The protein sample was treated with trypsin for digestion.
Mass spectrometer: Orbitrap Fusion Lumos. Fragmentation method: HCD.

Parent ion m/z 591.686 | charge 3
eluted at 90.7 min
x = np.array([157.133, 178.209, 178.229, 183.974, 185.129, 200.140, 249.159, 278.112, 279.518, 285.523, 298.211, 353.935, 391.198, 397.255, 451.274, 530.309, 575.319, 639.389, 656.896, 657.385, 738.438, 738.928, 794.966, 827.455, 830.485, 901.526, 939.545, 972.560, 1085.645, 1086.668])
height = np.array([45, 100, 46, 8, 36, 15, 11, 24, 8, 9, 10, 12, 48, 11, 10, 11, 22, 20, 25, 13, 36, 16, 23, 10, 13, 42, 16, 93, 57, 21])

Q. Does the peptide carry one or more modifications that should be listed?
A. Yes. Modification entry: a diglycine remnant of ubiquitin on K11.

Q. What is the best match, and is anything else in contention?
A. LALYNLLAYVK[GG]HLK
Match probability: 0.98
Close rivals: n/a

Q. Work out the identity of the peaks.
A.
157.133 a2
185.129 b2
278.112 internal YN
298.211 b3
391.198 internal LYN
397.255 y3
451.274 y6++
530.309 y12+++
575.319 b5
639.389 y4
656.896 y10++
794.966 y12++
830.485 y13++
901.526 y6
972.560 y7
1085.645 y8